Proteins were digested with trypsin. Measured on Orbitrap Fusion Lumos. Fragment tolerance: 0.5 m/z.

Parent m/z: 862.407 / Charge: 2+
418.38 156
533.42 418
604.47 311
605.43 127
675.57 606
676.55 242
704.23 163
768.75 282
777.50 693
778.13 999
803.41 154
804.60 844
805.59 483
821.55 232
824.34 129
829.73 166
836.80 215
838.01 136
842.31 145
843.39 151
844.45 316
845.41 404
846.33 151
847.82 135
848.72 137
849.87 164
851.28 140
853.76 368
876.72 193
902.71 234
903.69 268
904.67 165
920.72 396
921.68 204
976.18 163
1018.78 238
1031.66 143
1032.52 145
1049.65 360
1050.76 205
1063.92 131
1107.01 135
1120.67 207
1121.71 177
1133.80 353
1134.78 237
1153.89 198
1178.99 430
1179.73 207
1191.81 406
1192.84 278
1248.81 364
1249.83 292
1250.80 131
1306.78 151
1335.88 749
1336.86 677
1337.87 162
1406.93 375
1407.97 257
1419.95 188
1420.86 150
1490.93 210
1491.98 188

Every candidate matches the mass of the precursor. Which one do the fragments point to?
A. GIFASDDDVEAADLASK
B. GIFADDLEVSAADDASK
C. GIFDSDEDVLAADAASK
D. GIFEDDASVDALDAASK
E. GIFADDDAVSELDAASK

A fits best. Series b and y, matched ions: 21 for A, 6 for B, 6 for C, 10 for D and 10 for E.

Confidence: confident, 99%
Marked peaks: 418.38: y4, 533.42: y5, 604.47: y6, 675.57: y7, 804.60: y8, 903.69: y9, 1018.78: y10, 1133.80: y11, 1248.81: y12, 1335.88: y13, 1406.93: y14, 704.23: y14(2+), 777.50: y15(2+), 821.55: b8, 920.72: b9, 1049.65: b10, 1120.67: b11, 1191.81: b12, 1306.78: b13, 1419.95: b14, 1490.93: b15, 803.41: b8-H2O, 902.71: b9-H2O, 1031.66: b10-H2O, 853.76: prec-H2O(2+), 605.43: y6 isotope, 676.55: y7 isotope, 805.59: y8 isotope, 904.67: y9 isotope, 921.68: b9 isotope, 1050.76: b10 isotope, 1121.71: b11 isotope, 1134.78: y11 isotope, 1192.84: b12 isotope, 1249.83: y12 isotope, 1336.86: y13 isotope, 1407.97: y14 isotope, 1420.86: b14 isotope, 1491.98: b15 isotope